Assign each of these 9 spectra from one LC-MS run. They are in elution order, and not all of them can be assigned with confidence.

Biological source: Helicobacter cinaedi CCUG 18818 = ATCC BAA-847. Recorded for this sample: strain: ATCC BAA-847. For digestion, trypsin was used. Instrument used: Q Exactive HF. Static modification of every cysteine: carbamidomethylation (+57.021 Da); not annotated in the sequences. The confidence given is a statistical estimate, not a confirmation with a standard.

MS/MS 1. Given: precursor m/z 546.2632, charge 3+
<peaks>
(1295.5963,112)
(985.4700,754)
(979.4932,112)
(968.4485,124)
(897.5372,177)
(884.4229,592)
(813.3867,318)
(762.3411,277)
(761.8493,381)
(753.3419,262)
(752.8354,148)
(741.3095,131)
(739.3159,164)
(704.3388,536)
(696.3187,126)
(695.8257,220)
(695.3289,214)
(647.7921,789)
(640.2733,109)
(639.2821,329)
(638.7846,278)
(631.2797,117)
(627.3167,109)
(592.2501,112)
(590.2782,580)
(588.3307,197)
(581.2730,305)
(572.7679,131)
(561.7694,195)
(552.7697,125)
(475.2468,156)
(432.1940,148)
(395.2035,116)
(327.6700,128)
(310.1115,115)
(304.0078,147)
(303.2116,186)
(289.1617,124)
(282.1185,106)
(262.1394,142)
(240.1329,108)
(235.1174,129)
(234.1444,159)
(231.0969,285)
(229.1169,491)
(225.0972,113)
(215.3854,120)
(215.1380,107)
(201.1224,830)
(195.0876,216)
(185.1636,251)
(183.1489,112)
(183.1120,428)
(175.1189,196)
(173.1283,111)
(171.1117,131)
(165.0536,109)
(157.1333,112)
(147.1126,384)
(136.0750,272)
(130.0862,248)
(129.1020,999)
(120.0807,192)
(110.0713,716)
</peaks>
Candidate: IDHLYQDPHIDNR as its M+1 isotope (tentative, 60%); or IDHLYQ[+0.9840]DPHIDNR (doubtful, 20%)
Observed mass: 1635.768 Da (M+1 peak)
Peaks accounted for (best match):
201.1224 a2
110.0713 immonium H
704.3388 y11^2+
229.1169 b2
761.8493 y12^2+
136.0750 immonium Y
753.3419 b6-NH3
695.8257 y11-NH3^2+
695.3289 y11-H2O^2+
175.1189 y1
752.8354 y12-H2O^2+
327.6700 y5^2+
289.1617 y2
240.1329 b4^2+

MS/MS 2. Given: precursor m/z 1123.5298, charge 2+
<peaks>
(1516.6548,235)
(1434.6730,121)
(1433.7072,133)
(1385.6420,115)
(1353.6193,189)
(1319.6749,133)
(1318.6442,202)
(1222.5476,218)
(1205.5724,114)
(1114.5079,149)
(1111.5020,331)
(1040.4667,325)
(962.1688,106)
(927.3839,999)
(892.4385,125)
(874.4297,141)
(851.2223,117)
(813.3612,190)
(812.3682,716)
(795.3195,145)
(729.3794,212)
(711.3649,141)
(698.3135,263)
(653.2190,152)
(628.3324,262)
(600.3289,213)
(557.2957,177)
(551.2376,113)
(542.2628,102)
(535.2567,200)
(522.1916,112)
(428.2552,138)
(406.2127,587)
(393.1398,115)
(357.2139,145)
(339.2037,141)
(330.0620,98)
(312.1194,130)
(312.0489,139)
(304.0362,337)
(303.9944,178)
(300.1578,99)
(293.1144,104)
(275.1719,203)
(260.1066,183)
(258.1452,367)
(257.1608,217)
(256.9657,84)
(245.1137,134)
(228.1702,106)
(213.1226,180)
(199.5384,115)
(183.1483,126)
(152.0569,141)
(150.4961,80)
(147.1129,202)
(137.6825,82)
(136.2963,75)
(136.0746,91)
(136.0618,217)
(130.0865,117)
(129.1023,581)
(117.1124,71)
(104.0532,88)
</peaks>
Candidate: KVEAEATYNQALN[+0.9840]NYEMQK as its M+1 isotope (fairly confident, 90%)
Calculated mass: 2244.0369 Da
Explained intensity: 71%
Backbone bonds with an ion: 16 of 18
Observed mass: 2245.045 Da (M+1 peak)
Peaks accounted for:
927.3839 y7
812.3682 y6
406.2127 y3
129.1023 y1-H2O
258.1452 y2-NH3
1111.5020 y9
1040.4667 y8
698.3135 y5
628.3324 b6
1516.6548 y12
1222.5476 y10-NH3
257.1608 y2-H2O
729.3794 b7
275.1719 y2
1318.6442 b12
147.1129 y1
535.2567 y4
1353.6193 y11
260.1066 internal MQ
557.2957 b5
1114.5079 precursor-NH3^2+
357.2139 b3
795.3195 y6-NH3
874.4297 b8-H2O
711.3649 b7-H2O
339.2037 b3-H2O
428.2552 b4
1433.7072 b13
892.4385 b8
130.0865 y1-NH3
393.1398 internal N[+0.9840]NY
1205.5724 b11
228.1702 b2
293.1144 internal YE
300.1578 internal VEA
136.0746 immonium Y
104.0532 immonium M

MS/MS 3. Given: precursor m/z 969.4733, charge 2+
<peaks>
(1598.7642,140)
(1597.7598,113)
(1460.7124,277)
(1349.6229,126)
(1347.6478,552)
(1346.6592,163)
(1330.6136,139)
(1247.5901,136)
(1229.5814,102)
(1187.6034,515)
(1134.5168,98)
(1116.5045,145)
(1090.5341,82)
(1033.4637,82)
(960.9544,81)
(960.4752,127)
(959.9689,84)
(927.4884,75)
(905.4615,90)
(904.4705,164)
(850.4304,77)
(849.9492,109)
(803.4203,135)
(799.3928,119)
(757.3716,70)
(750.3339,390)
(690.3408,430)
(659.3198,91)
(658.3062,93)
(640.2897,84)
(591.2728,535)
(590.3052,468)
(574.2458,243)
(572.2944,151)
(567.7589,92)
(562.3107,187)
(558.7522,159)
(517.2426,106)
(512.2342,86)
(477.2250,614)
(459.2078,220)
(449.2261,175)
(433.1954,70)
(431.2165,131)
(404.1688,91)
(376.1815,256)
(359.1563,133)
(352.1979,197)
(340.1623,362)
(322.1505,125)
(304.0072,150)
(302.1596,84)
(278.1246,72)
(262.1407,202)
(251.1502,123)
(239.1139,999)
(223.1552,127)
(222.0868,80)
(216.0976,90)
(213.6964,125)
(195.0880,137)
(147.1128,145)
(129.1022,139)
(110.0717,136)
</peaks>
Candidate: THTHICPWTIVNTNDK as its M+1 isotope (confident, 99%)
Calculated mass: 1935.9261 Da
Explained intensity: 84%
Backbone bonds with an ion: 14 of 15
Observed mass: 1936.932 Da (M+1 peak)
Peaks accounted for:
239.1139 b2
477.2250 b4
1347.6478 y11
591.2728 y5
1187.6034 y10
590.3052 b5
690.3408 y6
750.3339 b6
340.1623 b3
1460.7124 b12
376.1815 y3
574.2458 y5-NH3
459.2078 b4-H2O
262.1407 y2
352.1979 internal THI
562.3107 a5
449.2261 a4
904.4705 y8
1346.6592 b11
558.7522 b9-H2O^2+
572.2944 b5-H2O
1116.5045 b9-H2O
147.1128 y1
1598.7642 y13 iso1
1330.6136 y11-NH3
129.1022 y1-H2O
110.0717 immonium H
1247.5901 b10
803.4203 y7
359.1563 y3-NH3
223.1552 internal HI-CO
960.4752 precursor-H2O^2+ iso1
322.1505 b3-H2O
251.1502 internal HI
799.3928 y13^2+
1597.7598 y13
517.2426 b8^2+
1229.5814 b10-H2O
1134.5168 b9
567.7589 b9^2+
216.0976 internal NT
959.9689 precursor-H2O^2+
1033.4637 b8
1090.5341 y9

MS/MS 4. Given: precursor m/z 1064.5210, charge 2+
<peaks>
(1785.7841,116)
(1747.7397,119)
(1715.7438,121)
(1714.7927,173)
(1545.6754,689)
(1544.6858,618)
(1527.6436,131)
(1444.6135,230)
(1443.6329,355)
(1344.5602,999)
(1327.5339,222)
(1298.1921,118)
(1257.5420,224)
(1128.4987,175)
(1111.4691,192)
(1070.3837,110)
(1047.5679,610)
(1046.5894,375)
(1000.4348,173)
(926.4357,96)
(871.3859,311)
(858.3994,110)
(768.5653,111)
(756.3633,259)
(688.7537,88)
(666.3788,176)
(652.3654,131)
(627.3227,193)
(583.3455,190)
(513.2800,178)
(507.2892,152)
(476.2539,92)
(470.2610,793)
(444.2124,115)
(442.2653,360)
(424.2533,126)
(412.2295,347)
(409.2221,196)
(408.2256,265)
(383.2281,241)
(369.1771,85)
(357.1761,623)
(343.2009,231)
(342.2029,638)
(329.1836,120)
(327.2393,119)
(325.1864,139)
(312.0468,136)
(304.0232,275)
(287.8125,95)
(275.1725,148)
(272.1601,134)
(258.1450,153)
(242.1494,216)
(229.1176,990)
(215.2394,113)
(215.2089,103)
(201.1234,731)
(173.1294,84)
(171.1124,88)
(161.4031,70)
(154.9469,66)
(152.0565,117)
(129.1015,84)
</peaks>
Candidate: DIIAGITVSEQEDENTHQK as its M+1 isotope (confident, 99%)
Calculated mass: 2126.0128 Da
Explained intensity: 61%
Backbone bonds with an ion: 16 of 18
Observed mass: 2127.027 Da (M+1 peak)
Peaks accounted for:
1344.5602 y11
229.1176 b2
470.2610 b5
201.1234 a2
342.2029 b3
1544.6858 y13
442.2653 a5
1443.6329 y12
412.2295 y3
871.3859 y7
756.3633 y6
343.2009 internal AGIT
1257.5420 y10
1327.5339 y11-NH3
242.1494 internal IAG
627.3227 y5
1111.4691 y9-NH3
583.3455 b6
513.2800 y4
666.3788 b7-H2O
1128.4987 y9
1000.4348 y8
1714.7927 y15
258.1450 y2-NH3
275.1725 y2
272.1601 internal GIT
1527.6436 y13-NH3
444.2124 internal VSEQ
171.1124 internal GI
129.1015 y1-H2O

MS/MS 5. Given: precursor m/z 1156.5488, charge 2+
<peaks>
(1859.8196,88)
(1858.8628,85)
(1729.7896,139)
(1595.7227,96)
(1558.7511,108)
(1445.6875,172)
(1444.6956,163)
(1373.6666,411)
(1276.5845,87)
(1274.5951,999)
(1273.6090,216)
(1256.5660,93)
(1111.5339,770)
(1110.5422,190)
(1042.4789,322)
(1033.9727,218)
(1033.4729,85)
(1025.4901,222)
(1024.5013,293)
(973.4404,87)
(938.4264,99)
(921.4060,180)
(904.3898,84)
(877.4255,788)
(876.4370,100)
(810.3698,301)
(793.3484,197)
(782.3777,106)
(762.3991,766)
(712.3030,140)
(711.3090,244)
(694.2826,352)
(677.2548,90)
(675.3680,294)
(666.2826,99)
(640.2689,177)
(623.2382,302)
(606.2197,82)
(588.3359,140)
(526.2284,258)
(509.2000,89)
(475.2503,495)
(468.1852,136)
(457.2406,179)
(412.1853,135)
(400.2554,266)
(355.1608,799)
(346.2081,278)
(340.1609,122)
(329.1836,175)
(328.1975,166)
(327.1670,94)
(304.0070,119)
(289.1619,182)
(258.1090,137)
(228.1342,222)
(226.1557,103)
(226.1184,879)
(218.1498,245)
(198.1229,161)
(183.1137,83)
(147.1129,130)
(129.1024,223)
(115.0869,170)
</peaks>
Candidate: INPQEGNNAVYSFN[+0.9840]SSIEQAK as its M+1 isotope (fairly confident, 90%)
Calculated mass: 2310.0764 Da
Explained intensity: 72%
Backbone bonds with an ion: 17 of 20
Observed mass: 2311.083 Da (M+1 peak)
Peaks accounted for:
1274.5951 y11
226.1184 internal PQ
355.1608 internal PQE
877.4255 y8
1111.5339 y10
762.3991 y7
475.2503 y4
1373.6666 y12
1042.4789 y19^2+
675.3680 y6
1024.5013 y9
346.2081 y3
526.2284 internal PQEGN
218.1498 y2
129.1024 y1-H2O
228.1342 b2
1033.9727 y19-NH3^2+
921.4060 b9-NH3
457.2406 y4-H2O
640.2689 internal PQEGNN
329.1836 y3-NH3
1445.6875 y13 iso1
328.1975 y3-H2O
1444.6956 y13
198.1229 internal PQ-CO
588.3359 y5
1729.7896 y16
258.1090 internal QE
412.1853 internal PQEG
147.1129 y1
340.1609 internal NPQ
1558.7511 y14
938.4264 b9
1256.5660 y11-H2O
1033.4729 y19-H2O^2+
1858.8628 y17

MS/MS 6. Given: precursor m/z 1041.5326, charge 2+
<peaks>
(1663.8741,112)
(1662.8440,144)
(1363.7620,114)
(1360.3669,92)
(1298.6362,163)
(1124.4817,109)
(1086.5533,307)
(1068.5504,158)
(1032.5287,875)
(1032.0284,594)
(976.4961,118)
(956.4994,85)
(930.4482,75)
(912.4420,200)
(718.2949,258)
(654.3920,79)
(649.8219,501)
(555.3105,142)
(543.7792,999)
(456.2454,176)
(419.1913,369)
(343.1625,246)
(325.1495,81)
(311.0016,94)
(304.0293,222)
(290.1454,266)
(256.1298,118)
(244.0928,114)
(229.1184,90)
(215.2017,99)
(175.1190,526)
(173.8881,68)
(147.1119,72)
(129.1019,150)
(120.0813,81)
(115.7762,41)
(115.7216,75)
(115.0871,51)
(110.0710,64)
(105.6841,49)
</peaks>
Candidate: EGGVIVVEPN[+0.9840]LVRPSDEDR as its M+1 isotope (fairly confident, 90%)
Calculated mass: 2080.0437 Da
Explained intensity: 77%
Backbone bonds with an ion: 12 of 18
Observed mass: 2081.051 Da (M+1 peak)
Peaks accounted for:
543.7792 y9^2+
1032.5287 precursor-NH3^2+
1032.0284 precursor-H2O^2+
175.1190 y1
649.8219 y11^2+
419.1913 y3
1086.5533 y9
290.1454 y2
718.2949 y6
343.1625 b4
456.2454 b5
1298.6362 y11
1068.5504 y9-H2O
1662.8440 b16
555.3105 b6
976.4961 y18^2+
1363.7620 b13
244.0928 b3
229.1184 internal VE
325.1495 b4-H2O
654.3920 b7

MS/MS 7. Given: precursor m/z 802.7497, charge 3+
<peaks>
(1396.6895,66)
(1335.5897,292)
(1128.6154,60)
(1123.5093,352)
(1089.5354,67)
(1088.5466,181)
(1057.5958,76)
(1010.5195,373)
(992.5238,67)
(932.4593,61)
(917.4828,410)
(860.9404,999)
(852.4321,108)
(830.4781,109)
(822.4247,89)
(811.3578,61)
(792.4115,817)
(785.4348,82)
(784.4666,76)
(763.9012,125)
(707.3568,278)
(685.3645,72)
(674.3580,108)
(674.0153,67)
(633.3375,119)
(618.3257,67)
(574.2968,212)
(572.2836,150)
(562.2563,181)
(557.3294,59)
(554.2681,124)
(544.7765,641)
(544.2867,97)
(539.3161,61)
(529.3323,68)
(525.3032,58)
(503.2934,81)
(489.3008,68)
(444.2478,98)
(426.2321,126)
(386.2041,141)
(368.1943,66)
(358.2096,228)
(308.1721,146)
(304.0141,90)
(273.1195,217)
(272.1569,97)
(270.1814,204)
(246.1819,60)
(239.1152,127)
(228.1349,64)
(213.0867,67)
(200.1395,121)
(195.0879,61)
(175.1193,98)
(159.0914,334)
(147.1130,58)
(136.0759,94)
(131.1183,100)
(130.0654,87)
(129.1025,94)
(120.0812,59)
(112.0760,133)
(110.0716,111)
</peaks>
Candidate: TGGGIWIHGLPLN[+0.9840]GNREELNTR as its M+1 isotope (fairly confident, 85%)
Calculated mass: 2404.2248 Da
Explained intensity: 62%
Backbone bonds with an ion: 11 of 21
Observed mass: 2405.227 Da (M+1 peak)
Peaks accounted for:
860.9404 y15^2+
792.4115 y14^2+
544.7765 y9^2+
917.4828 y7
1010.5195 y17^2+
159.0914 immonium W
707.3568 y12^2+
358.2096 a5
273.1195 b4
1088.5466 y9
572.2836 b6
308.1721 internal IHG
386.2041 b5
763.9012 y13^2+
554.2681 b6-H2O
200.1395 internal LN-CO
110.0716 immonium H
852.4321 y15-NH3^2+
175.1193 y1
544.2867 a6
822.4247 b8
503.2934 y4
685.3645 b7
992.5238 b10
368.1943 b5-H2O
1396.6895 y12-NH3
228.1349 internal LN
195.0879 internal HG

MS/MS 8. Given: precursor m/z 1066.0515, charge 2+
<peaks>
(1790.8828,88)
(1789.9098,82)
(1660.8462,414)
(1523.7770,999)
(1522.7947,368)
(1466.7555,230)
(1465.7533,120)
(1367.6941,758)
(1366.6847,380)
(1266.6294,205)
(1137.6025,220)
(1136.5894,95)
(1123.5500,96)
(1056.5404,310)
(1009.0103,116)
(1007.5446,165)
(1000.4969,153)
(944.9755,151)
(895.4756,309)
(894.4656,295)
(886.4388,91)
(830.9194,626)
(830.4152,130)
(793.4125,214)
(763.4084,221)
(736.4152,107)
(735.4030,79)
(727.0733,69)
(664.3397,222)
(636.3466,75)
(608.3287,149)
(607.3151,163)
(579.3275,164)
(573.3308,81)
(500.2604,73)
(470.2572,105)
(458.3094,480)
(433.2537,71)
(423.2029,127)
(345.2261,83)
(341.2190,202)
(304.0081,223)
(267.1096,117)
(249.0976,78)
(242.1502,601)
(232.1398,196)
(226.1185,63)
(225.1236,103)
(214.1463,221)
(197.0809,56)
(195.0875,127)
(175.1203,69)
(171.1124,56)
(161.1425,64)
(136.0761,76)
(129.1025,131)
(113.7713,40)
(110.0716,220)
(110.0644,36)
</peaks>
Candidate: IQVEHGVTEEITGYDLIGR as its M+2 isotope (confident, 99%)
Calculated mass: 2128.0800 Da
Explained intensity: 67%
Backbone bonds with an ion: 15 of 18
Observed mass: 2130.088 Da (M+2 peak)
Peaks accounted for:
1367.6941 y12 iso1
830.9194 y15^2+ iso1
242.1502 b2
458.3094 y4
1366.6847 y12
1522.7947 y14
1056.5404 precursor-NH3^2+
895.4756 y8 iso1
894.4656 y8
1466.7555 y13 iso1
664.3397 b6
763.4084 b7
110.0716 immonium H
1137.6025 y10 iso1
793.4125 y7
341.2190 b3
232.1398 y2
1007.5446 y9
579.3275 a5
607.3151 b5
830.4152 y15^2+
195.0875 internal HG
1465.7533 y13
267.1096 internal EH
470.2572 b4
225.1236 b2-NH3
1136.5894 y10
886.4388 y16-NH3^2+
345.2261 y3
573.3308 y5
249.0976 internal EH-H2O
136.0761 immonium Y
636.3466 a6
175.1203 y1
171.1124 internal IG

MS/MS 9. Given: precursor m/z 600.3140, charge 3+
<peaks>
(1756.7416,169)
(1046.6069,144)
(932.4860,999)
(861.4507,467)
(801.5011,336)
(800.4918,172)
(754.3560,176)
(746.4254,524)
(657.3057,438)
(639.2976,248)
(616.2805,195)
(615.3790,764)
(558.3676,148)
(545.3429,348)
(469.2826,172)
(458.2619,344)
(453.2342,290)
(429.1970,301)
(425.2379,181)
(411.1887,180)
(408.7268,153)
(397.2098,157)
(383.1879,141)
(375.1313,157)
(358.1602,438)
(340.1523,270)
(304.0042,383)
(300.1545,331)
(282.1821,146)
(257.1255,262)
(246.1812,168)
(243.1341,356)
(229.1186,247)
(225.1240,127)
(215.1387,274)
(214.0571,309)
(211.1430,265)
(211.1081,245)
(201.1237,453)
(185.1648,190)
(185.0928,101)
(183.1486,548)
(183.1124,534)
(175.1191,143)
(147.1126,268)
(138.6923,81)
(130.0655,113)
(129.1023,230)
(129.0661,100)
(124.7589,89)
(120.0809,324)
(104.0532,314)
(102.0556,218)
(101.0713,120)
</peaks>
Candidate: EVELADPIAN[+0.9840]MGAQLVK (fairly confident, 90%)
Calculated mass: 1797.9183 Da
Explained intensity: 68%
Backbone bonds with an ion: 11 of 16
Observed mass: 1797.920 Da
Peaks accounted for:
932.4860 y9
615.3790 y6
183.1486 internal PI-CO
746.4254 y7
861.4507 y8
201.1237 a2
358.1602 b3
657.3057 b6
243.1341 internal EL
300.1545 internal LAD
104.0532 immonium M
429.1970 internal ELAD
453.2342 b4-H2O
215.1387 internal EL-CO
340.1523 b3-H2O
147.1126 y1
211.1430 internal PI
257.1255 internal GAQ
639.2976 b6-H2O
229.1186 b2
211.1081 b2-H2O
129.1023 y1-H2O
102.0556 a1
754.3560 b7
246.1812 y2
397.2098 internal LADP
375.1313 internal AN[+0.9840]MG
558.3676 y5
282.1821 internal PIA
225.1240 internal EL-H2O
101.0713 immonium Q
129.0661 internal GA